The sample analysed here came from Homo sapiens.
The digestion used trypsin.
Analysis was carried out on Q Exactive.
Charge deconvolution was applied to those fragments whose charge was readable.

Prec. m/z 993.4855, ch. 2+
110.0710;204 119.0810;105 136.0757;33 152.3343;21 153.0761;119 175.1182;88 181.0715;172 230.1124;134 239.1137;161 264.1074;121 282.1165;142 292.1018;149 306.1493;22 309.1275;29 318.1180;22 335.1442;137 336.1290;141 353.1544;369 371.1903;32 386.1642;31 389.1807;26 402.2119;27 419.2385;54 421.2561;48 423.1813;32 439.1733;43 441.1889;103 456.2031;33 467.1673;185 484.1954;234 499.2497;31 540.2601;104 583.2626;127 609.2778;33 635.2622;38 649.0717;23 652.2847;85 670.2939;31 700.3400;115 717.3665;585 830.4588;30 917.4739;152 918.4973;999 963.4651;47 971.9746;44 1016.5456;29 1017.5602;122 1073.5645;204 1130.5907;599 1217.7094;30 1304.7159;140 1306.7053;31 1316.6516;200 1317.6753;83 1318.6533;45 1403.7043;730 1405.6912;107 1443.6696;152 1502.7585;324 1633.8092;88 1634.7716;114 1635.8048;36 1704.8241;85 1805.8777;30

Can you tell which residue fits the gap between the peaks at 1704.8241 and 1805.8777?
Here the gap is 101.0536, a match for threonine (T) with its residue mass of 101.0477.

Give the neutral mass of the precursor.
Mass (neutral) 1984.956 Da, computed as (m/z − 1.00728) × 2.

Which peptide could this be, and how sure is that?
(carb)-HTAMVSWGGVSIPNSPFR
Probability: 90%
Runners-up: none found

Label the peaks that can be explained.
1403.7043 y13
1130.5907 y11
717.3665 y6
353.1544 b3
1502.7585 y14
484.1954 b4
110.0710 immonium H
1073.5645 y10
1316.6516 y12
181.0715 b1
917.4739 y8
282.1165 b2
335.1442 b3-H2O
583.2626 b5
264.1074 b2-H2O
153.0761 a1
700.3400 y6-NH3
175.1182 y1
1633.8092 y15
652.2847 b6-H2O
1704.8241 y16
419.2385 y3
456.2031 a4
670.2939 b6
830.4588 y7
1805.8777 y17
1016.5456 y9
402.2119 y3-NH3
389.1807 int AMVS